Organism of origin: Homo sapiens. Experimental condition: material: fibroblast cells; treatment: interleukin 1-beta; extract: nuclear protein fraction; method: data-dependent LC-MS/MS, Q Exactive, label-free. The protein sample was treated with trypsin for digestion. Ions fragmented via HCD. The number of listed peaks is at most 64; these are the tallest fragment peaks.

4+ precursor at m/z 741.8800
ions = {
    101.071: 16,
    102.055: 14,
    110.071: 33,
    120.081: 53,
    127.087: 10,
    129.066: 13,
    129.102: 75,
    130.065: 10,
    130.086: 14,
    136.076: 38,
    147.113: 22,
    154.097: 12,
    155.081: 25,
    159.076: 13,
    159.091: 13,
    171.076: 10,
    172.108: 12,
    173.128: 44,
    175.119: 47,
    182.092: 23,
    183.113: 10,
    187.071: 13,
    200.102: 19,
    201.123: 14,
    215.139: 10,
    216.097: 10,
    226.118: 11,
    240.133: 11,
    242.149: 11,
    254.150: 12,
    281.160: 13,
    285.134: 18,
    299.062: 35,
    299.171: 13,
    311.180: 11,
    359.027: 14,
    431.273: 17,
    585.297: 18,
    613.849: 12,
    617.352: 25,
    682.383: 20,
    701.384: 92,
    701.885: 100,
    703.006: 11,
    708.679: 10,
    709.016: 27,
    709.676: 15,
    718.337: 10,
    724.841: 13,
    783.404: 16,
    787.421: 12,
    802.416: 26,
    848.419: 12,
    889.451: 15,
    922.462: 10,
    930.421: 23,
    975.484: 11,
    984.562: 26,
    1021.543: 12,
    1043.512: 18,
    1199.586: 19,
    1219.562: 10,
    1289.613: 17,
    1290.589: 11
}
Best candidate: QAVPGRPGPFPSKQ[Deamidated]QVADEDEIWKQR
Probability: 0.30
Other contenders: QAVPGRPGPFPSKQQ[Deamidated]VADEDEIWKQR (0.20); QAVPGRPGPFPSKQQVADEDEIWKQR as its M+1 isotope (0.05)
Peak identities (top candidate):
a1 101.071
immonium E 102.055
immonium F 120.081
immonium W 159.091
a2 172.108
y1 175.119
b2-H2O 182.092
b2 200.102
internal-VPG 254.150
b3-H2O 281.160
b3 299.171
internal-PGR 311.180
y3 431.273
y4 617.352
y23(3+) 889.451
y24(3+) 922.462
y10 1289.613